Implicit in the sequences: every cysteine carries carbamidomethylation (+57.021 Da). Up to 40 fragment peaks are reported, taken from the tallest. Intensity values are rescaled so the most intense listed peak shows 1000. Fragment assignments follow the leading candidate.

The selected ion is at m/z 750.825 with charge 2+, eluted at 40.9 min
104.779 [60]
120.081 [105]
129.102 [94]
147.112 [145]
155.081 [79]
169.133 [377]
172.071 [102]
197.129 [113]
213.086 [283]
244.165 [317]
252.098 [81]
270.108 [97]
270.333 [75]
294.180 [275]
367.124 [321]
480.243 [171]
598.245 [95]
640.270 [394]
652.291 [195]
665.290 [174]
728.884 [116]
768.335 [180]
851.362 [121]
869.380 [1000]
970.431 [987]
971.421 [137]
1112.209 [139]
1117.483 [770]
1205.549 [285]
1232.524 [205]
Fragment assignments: 147.112 -> y1 +K, 294.180 -> y2 +F, 480.243 -> y4 +GE, 640.270 -> y5 +C, 768.335 -> y6 +Q, 869.380 -> y7 +T, 970.431 -> y8 +T, 1117.483 -> y9 +F, 1232.524 -> y10 +D, 665.290 -> y11++ +P, 172.071 -> b2 +NG, 129.102 -> y1-H2O, 851.362 -> y7-H2O, 252.098 -> b3-NH3, 367.124 -> b4-NH3, 155.081 -> internal GP, 213.086 -> internal PD, 270.108 -> internal GPD, 120.081 -> Imm-F
Potential peptides:
- NGPDFTTQCGEFK - firm
Modifications: only the fixed ones
Elemental formula: C64H93N17O23S
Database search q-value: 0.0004
Order taken from the database: N1-G2, G10-E11

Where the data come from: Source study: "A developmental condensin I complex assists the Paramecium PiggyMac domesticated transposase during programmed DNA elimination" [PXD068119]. The biological source of the sample is Paramecium tetraurelia. Protease for the digest: trypsin. The mass spectrometer used for acquisition was timsTOF Pro 2.